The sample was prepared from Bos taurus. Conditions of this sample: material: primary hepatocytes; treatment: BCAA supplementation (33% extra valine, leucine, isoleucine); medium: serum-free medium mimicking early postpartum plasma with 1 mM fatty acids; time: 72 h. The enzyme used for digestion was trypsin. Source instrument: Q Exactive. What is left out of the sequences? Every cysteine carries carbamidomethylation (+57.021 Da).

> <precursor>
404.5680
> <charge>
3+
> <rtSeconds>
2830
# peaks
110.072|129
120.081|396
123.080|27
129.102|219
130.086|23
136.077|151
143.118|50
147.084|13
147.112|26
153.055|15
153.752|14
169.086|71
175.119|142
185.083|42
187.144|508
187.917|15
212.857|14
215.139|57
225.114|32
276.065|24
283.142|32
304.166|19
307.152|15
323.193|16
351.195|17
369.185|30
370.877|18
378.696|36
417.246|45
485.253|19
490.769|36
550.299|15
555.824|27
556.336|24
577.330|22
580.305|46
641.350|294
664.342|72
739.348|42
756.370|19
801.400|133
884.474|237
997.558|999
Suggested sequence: TIIKDYFRR
Confidence: 0.99
Modifications: none | Chemical formula: C56H90N16O14 | Calculated monoisotopic mass: 1210.6822 Da | Error: -0.1 ppm | Intensity explained: 70% | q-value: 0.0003 | Measured neutral mass: 1210.682 Da | Order not shown by the fragments: Y6-R8
Fragment matches:
997.558: y7
187.144: a2
120.081: imm(F)
641.350: y4
884.474: y6
136.077: imm(Y)
175.119: y1
215.139: b2
739.348: y5-NH3
490.769: y7-NH3^2
378.696: y5^2
555.824: y8^2